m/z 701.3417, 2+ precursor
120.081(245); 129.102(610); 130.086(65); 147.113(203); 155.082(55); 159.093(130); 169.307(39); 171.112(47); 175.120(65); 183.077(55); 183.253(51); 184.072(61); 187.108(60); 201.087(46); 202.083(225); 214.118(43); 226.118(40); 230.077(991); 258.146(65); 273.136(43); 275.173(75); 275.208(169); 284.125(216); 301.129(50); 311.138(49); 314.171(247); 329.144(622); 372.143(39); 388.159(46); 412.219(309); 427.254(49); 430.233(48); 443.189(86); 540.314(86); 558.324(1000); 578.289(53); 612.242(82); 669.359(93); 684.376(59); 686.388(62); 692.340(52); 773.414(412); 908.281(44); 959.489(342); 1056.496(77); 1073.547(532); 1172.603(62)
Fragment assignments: {"129.102": "y1-H2O", "130.086": "y1-NH3", "147.113": "y1", "155.082": "internal PG", "159.093": "W immonium", "202.083": "a2", "214.118": "internal VN", "226.118": "internal QP", "230.077": "b2", "258.146": "internal EK", "273.136": "internal NW-CO", "275.208": "y2", "284.125": "internal PGE", "301.129": "internal NW", "311.138": "b3-H2O", "329.144": "b3", "388.159": "internal NWS", "412.219": "internal PGEK", "443.189": "b4", "540.314": "y5-H2O", "558.324": "y5", "578.289": "y10-NH3²⁺", "612.242": "b5-NH3", "669.359": "y6-NH3", "686.388": "y6", "692.340": "parent-H2O²⁺", "773.414": "y7", "959.489": "y8", "1073.547": "y9", "1172.603": "y10"}
Ranking:
1. NDVNWSQPGEKK, probability 99%
Chemical formula: C60H92N18O21; Bonds covered: 8 of 11; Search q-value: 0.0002; Protein's organism: Homo sapiens; Neutral mass: 1400.669 Da; Order taken from the database: N1-D2, P8-E10

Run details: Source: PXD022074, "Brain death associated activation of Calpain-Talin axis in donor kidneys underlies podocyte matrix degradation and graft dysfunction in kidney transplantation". The specimen is from Homo sapiens. Recorded for this sample: run type: fraction series; material: kidney cortex biopsy, pooled; fraction: gel slice 11. Digestion enzyme: trypsin. Mass spectrometer: Q Exactive HF.